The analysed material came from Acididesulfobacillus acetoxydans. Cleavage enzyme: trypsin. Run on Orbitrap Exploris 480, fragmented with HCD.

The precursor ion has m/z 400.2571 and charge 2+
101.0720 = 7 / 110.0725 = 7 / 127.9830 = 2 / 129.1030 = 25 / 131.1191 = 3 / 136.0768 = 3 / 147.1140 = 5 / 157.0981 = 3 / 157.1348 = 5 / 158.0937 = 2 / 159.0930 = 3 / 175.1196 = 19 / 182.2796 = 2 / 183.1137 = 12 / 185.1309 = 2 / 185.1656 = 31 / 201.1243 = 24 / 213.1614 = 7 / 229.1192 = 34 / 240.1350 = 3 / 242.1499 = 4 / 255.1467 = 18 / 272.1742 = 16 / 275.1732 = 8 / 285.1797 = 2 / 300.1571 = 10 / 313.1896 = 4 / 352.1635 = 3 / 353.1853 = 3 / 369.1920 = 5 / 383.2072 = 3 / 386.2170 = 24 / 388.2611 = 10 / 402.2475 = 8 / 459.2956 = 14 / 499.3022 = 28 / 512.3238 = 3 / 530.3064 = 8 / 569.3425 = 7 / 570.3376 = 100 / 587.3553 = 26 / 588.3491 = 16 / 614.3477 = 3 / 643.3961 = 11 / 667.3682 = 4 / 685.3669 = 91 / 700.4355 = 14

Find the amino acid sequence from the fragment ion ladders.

The neutral mass is 798.500 Da for the 2+ precursor at m/z 400.2571.

From the C-terminus, the y series, with water plus one proton (19.018) as its origin:
y1 147.1140: +128.0962 = K
y(n) 275.1732: +128.0592 = a gap that could be Q, or A + G
y(n) 388.2611: +113.0879 = L/I
y(n) 459.2956: +71.0345 = A
y(n) 587.3553: +128.0597 = Q
y(n) 700.4355: +113.0802 = L/I
End of the y ladder to MH+: 99.07 = V

Reading, N- to C-terminus: VLQAL[gap 128.0592]K (unresolved stretches are given as masses). L = Leu or Ile.

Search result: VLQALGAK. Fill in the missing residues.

- GA: calculated 128.059, observed 128.0592
The whole peptide comes to 798.496 Da, against 798.500 measured.

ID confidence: confident
What each peak is: 101.07 is Imm-Q, 129.10 is y1-H2O+, 147.11 is y1+, 185.17 is a2+, 201.12 is y2-NH3+, 213.16 is b2+, 242.15 is internal ALG, 275.17 is y3+, 313.19 is internal LQA, 388.26 is y4+, 459.30 is y5+, 587.36 is y6+, 700.44 is y7+
Further peaks fit a co-eluting peptide: LDALNPR (2+), giving 175.12 is y1+, 229.12 is b2+, 272.17 is y2+, 300.16 is b3+, 386.22 is y3+, 499.30 is y4+, 570.34 is y5+, 685.37 is y6+